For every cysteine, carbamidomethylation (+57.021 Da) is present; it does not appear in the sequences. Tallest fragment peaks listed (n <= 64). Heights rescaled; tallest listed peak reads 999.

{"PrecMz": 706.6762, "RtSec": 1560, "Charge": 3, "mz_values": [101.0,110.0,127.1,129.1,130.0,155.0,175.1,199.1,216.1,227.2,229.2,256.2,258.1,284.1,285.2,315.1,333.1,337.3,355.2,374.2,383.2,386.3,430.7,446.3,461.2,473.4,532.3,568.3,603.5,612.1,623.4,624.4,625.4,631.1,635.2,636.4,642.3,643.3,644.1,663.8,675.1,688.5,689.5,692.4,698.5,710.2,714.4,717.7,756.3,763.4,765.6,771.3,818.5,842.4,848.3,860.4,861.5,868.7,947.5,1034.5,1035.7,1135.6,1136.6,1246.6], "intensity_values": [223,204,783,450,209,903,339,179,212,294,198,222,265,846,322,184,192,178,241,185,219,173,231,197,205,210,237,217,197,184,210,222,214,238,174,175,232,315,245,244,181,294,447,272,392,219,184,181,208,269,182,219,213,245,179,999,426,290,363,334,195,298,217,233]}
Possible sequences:
1. GPEVTSQGVQTSSPACKQEK - very strong, 99%
PTMs: only the fixed ones
Monoisotopic mass: 2117.0059 Da
Bond coverage: 12 of 19
Taxon: Mus musculus
Ion assignments: 860.4 [y7], 155.0 [b2], 284.1 [b3], 127.1 [a2], 129.1 [y1-H2O], 861.5 [y7 isotope], 947.5 [y8], 1034.5 [y9], 1135.6 [y10], 868.7 [y16 2+], 692.4 [y5], 763.4 [y6], 258.1 [y2-H2O], 842.4 [y7-H2O], 355.2 [a4], 532.3 [y4], 256.2 [a3], 383.2 [b4], 710.2 [y13 2+], 1136.6 [y10 isotope], 568.3 [y10 2+], 756.3 [b8], 1035.7 [y9 isotope], 386.3 [y3-H2O]

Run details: The sample was prepared from Mus musculus. Digestion enzyme: trypsin. Fragment m/z values are accurate only to about 0.5.